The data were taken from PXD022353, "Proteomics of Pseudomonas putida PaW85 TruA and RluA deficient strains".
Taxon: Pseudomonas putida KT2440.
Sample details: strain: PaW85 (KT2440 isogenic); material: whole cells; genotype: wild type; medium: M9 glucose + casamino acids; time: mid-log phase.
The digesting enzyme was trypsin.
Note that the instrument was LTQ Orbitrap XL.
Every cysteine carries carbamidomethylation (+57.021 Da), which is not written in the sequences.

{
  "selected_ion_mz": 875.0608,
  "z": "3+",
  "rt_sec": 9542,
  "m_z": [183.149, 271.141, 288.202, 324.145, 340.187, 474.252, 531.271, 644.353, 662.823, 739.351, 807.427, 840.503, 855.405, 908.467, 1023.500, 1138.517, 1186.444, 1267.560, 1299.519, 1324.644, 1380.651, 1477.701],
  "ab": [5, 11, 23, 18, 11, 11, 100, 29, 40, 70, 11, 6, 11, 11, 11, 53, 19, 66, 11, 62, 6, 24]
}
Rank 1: WHTDELDCEIPCVISNHNDLR
Assignment confidence: good, 90%
Not ruled out: -
Modifications: only the fixed ones; Molecular formula: C110H167N33O38S2; Precursor mass error: +0.6 ppm; Neutral mass: 2622.161 Da
Peak labels: 288.202 -> y2 +LR, 855.405 -> y7, 1324.644 -> y11, 662.823 -> y11 2+, 324.145 -> b2 +WH, 1186.444 -> b9, 1299.519 -> b10 +I, 340.187 -> int. EIP